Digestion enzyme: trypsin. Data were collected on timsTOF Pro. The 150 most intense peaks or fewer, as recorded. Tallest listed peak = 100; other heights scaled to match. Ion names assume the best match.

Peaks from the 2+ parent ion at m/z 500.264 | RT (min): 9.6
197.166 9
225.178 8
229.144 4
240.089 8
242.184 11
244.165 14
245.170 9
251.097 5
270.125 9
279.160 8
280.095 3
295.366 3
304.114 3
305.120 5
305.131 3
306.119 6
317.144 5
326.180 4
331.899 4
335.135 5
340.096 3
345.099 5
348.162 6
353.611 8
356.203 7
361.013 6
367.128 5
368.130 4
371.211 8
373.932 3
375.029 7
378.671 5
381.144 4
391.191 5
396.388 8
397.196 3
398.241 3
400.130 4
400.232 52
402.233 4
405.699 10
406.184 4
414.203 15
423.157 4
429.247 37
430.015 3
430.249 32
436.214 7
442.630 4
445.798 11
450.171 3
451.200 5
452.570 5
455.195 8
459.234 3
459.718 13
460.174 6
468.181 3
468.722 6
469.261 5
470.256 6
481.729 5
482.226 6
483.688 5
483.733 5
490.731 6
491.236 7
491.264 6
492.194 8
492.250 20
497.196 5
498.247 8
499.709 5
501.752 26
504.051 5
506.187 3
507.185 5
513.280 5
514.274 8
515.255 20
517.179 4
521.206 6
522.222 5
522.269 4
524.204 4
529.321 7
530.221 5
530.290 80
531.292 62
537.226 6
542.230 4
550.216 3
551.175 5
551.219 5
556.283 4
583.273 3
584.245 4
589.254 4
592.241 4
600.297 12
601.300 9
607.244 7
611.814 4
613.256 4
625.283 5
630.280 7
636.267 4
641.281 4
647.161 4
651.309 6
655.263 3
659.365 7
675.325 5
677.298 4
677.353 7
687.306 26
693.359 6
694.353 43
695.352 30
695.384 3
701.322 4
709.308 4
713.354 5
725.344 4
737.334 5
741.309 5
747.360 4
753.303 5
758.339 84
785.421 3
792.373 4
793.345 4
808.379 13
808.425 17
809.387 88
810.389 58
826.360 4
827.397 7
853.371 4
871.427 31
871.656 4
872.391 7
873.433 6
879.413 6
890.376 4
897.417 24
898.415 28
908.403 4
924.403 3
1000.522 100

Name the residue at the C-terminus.
Residue: arginine (R).

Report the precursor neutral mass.
M = (m/z − 1.00728) × 2 = 998.513 Da.

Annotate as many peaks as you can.
y4 400.232, y5 515.255, y6 630.280, y7 687.306, y8 758.339, y9 871.427, y9^2+ 436.214, b2 242.184, b6 600.297, y3-17 326.180, y6-17 613.256, y8-17 741.309, b6-17 583.273, b8-17 737.334, b9-17 808.379, precursor-18^2+ 491.264, b6 isotope 601.300

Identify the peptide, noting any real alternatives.
KLAGDN(+0.98)GPAR (confidence 0.99)

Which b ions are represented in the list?
b2 and b6.